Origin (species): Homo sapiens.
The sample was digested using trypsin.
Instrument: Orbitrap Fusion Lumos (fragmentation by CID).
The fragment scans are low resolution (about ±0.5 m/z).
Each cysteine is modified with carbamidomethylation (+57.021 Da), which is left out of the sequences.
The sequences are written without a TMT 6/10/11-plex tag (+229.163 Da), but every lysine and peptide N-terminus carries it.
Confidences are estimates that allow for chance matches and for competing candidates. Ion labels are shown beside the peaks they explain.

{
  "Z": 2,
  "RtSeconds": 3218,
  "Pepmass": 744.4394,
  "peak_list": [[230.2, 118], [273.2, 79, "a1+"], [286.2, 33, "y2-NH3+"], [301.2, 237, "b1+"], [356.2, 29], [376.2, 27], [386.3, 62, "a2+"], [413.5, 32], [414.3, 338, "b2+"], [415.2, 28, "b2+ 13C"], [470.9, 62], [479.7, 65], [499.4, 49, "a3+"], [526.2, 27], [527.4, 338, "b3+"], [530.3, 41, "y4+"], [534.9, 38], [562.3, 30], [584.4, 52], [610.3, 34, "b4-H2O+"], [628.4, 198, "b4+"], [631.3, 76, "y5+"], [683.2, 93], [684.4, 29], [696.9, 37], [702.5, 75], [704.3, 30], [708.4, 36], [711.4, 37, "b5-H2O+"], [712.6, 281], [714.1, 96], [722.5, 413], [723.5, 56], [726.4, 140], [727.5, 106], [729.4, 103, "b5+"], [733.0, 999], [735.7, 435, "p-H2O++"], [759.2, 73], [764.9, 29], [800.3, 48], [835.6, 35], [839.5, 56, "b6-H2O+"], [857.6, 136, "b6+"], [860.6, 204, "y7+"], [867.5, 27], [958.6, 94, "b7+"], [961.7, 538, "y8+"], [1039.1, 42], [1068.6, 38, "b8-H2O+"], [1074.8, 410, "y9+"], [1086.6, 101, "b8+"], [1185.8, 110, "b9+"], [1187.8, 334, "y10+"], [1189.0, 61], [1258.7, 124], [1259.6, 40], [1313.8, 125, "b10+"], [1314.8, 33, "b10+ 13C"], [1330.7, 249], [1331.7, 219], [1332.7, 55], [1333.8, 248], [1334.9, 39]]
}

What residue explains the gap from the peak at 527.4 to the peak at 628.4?
With a residue mass of 101.0, threonine (T) matches the gap of 101.0.

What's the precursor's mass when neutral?
Subtract 1.00728 from the m/z and multiply the result by 2: 1486.864 Da.

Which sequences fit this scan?
ALLTTQTQVQR
Est. probability: 99%

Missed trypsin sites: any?
Count: 0.

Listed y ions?
y4, y5, y7, y8, y9 and y10.